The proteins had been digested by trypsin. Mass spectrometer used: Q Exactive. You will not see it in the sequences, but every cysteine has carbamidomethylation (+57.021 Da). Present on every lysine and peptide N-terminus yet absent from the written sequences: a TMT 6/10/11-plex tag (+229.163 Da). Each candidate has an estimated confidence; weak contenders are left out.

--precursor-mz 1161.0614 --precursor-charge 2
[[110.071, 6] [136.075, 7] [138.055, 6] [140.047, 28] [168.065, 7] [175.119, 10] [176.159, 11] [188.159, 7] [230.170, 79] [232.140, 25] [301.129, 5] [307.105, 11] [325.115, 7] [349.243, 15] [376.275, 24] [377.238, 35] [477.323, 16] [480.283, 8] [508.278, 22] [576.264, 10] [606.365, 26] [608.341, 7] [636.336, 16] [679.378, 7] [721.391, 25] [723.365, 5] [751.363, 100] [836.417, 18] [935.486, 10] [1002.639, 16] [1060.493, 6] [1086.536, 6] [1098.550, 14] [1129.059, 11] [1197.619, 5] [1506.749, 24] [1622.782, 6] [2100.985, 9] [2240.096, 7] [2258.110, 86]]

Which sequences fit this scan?
FMQDPM(ox)EVYVDDETK
Assignment confidence: high, 99%

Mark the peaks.
136.075 immonium Y, 230.170 whole tag, 349.243 a1, 376.275 y1, 377.238 b1, 477.323 y2, 480.283 a2, 508.278 b2, 606.365 y3, 608.341 a3, 636.336 b3, 721.391 y4, 723.365 a4, 751.363 b4, 836.417 y5, 935.486 y6, 1060.493 b7-CH4SO, 1098.550 y7, 1129.059 precursor-CH4SO++, 1197.619 y8, 1506.749 y11-CH4SO

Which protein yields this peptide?
RNA helicase (NEMVEDRAFT_v1g236766, A7RYW1), residues 244 to 258.